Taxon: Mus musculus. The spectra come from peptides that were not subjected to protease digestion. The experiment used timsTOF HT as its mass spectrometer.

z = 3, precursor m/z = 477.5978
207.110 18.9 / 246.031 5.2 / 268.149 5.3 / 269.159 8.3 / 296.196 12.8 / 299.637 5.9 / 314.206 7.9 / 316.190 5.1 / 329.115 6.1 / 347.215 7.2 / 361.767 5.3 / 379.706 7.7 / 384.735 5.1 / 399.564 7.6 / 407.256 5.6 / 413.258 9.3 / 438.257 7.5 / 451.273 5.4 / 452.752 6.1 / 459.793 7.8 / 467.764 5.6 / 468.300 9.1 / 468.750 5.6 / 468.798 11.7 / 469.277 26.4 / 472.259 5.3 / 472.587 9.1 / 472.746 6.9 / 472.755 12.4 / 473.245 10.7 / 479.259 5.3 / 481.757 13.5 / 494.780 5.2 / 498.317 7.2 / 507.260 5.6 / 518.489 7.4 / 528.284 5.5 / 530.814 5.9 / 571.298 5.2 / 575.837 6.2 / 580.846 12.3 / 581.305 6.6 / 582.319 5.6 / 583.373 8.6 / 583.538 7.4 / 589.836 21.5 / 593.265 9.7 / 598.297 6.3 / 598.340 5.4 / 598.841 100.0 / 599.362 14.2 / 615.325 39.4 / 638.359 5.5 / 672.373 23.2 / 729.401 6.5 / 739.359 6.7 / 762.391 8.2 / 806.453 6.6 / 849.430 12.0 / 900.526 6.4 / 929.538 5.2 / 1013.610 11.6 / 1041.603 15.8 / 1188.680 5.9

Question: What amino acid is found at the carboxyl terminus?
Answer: Histidine, written H.

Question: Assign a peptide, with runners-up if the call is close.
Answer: SFSDRQKISLLH, 0.99

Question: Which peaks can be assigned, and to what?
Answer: 269.159 is y2 +LH | 469.277 is y4 +SL | 598.841 is y10++ | 399.564 is y10+++ | 672.373 is y11++ +F | 593.265 is b5 | 849.430 is b7 +QK | 481.757 is b8++ +I | 638.359 is b11++ +SLL | 451.273 is y4-H2O | 347.215 is y6-NH3++ | 589.836 is y10-H2O++ | 472.755 is b8-H2O++ | 473.245 is b8-NH3++ | 207.110 is a2 | 296.196 is internal-ISL-H2O | 314.206 is internal-ISL